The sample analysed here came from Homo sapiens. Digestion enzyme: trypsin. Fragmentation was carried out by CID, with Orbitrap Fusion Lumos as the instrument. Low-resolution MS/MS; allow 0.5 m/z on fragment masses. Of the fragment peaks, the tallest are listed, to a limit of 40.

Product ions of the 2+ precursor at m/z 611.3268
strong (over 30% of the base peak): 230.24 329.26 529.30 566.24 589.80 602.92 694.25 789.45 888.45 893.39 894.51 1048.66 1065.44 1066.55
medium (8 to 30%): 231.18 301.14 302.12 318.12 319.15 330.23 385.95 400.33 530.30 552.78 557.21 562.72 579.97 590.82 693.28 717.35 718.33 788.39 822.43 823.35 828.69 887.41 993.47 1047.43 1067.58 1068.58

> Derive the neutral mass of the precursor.
It comes to 1220.639 Da, via (m/z − 1.00728) × 2.

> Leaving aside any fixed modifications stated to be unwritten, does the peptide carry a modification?
Yes; a TMT 6/10/11-plex tag on the N-terminus and carbamidomethylation on C8.

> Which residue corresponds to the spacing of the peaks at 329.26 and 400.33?
The gap is 71.07, which matches alanine (A), residue mass 71.04.

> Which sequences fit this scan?
#1 [+229.1629]-VAESTAVC[+57.0215]R | 0.99

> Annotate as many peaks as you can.
329.26 is b1, 529.30 is b3, 893.39 is y8, 301.14 is a1, 788.39 is b6, 693.28 is y6, 887.41 is b7, 400.33 is b2, 318.12 is y2-NH3, 1047.43 is b8, 717.35 is b5, 822.43 is y7

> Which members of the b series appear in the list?
b1, b2, b3, b5, b6, b7 and b8.

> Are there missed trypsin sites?
No missed sites.

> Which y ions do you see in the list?
y6, y7 and y8.